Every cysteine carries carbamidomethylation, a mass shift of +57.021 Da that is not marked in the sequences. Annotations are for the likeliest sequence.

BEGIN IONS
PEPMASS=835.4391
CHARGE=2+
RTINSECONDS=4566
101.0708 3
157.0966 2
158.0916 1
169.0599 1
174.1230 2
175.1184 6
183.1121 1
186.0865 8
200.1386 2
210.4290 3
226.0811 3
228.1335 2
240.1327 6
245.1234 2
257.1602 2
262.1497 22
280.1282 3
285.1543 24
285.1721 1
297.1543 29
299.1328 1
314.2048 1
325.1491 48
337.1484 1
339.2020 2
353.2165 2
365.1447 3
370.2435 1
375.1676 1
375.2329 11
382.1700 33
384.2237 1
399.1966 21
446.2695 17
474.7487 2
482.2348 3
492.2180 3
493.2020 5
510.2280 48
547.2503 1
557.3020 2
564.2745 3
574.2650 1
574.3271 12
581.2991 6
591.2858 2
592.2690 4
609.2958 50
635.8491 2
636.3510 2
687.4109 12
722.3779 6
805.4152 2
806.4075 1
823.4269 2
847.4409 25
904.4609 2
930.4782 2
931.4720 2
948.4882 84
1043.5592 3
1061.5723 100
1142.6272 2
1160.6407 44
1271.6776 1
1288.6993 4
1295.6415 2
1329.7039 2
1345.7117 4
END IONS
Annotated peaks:
* 101.0708 = immonium Q
* 157.0966 = int VG
* 158.0916 = y1-17
* 175.1184 = y1
* 186.0865 = int GQ
* 200.1386 = int QV-28
* 226.0811 = b2
* 228.1335 = int QV
* 245.1234 = y2-17
* 262.1497 = y2
* 285.1543 = int VGQ
* 297.1543 = a3
* 314.2048 = int VIT
* 325.1491 = b3
* 365.1447 = b4-17
* 375.1676 = int ITC
* 375.2329 = y3
* 382.1700 = b4
* 384.2237 = int VGQV
* 399.1966 = int NVGQ
* 446.2695 = y4
* 474.7487 = y8^2
* 482.2348 = a5
* 492.2180 = b5-18
* 493.2020 = b5-17
* 510.2280 = b5
* 557.3020 = y5-17
* 574.3271 = y5
* 581.2991 = a6
* 591.2858 = b6-18
* 592.2690 = b6-17
* 609.2958 = b6
* 635.8491 = y11-18^2
* 636.3510 = y11-18^2 13C
* 687.4109 = y6
* 722.3779 = b7
* 805.4152 = b8-18
* 806.4075 = b8-17
* 823.4269 = b8
* 847.4409 = y7
* 930.4782 = y8-18
* 948.4882 = y8
* 1043.5592 = y9-18
* 1061.5723 = y9
* 1142.6272 = y10-18
* 1160.6407 = y10
* 1271.6776 = y11-17
* 1288.6993 = y11
* 1295.6415 = b12
* 1345.7117 = y12
Top hit: [Gln->pyro-Glu]-QNVGQVITCLQALSR
P(correct): 0.99
Molecular formula: C70H120N22O23S
Calculated mass: 1668.8617 Da
Matched intensity: 95%
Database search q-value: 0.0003
From protein: Myophilin-like isoform X1 (LOC116302598, A0A6P8IMJ4)
Position in protein: 120-134
Precursor neutral mass: 1668.864 Da

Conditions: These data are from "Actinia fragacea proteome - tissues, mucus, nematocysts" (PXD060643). The specimen is from Actinia fragacea. Sample conditions: extract: SDT buffer protein extract, trypsin digest. Protease: trypsin. Spectra were acquired on Q Exactive HF.